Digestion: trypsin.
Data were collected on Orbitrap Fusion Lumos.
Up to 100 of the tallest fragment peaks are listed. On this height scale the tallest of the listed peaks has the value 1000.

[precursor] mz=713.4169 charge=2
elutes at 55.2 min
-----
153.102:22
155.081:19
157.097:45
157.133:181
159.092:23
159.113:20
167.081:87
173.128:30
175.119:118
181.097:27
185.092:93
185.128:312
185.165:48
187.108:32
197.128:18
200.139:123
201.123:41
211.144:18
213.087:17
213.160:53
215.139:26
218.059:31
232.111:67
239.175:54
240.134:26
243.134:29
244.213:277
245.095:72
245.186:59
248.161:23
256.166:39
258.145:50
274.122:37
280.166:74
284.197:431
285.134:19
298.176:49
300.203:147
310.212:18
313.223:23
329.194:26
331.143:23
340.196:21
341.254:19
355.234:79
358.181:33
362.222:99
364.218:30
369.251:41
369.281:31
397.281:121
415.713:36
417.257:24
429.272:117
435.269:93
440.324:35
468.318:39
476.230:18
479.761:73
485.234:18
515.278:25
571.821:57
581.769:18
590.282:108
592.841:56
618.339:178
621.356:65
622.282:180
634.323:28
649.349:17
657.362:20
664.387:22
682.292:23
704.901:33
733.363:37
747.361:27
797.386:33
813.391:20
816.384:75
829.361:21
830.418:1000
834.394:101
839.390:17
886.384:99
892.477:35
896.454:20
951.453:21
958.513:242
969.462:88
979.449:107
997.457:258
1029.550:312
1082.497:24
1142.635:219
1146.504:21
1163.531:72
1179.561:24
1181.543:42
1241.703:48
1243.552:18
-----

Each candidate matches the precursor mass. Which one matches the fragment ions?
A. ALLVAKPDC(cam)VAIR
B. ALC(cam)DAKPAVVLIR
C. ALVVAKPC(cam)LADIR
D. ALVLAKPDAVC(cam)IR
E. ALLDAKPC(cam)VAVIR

ALVLAKPDAVC(cam)IR, listed as D. Ion types: b and y; matched: 14 for A, 4 for B, 7 for C, 17 for D and 4 for E.

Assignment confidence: 0.99
Identified fragments: 175.119: y1+; 618.339: y5+; 733.363: y6+; 830.418: y7+; 415.713: y7++; 958.513: y8+; 479.761: y8++; 1029.550: y9+; 515.278: y9++; 1142.635: y10+; 571.821: y10++; 1241.703: y11+; 621.356: y11++; 185.128: b2+; 284.197: b3+; 397.281: b4+; 468.318: b5+; 358.181: y6-H2O++; 813.391: y7-NH3+; 157.133: a2+; 440.324: a5+; 704.901: precursor-NH3++; 185.092: internal PD-CO; 185.165: internal LV-CO; 200.139: internal AK; 213.087: internal PD; 213.160: internal LV; 274.122: internal C(cam)I; 313.223: internal LAK; 331.143: internal AVC(cam)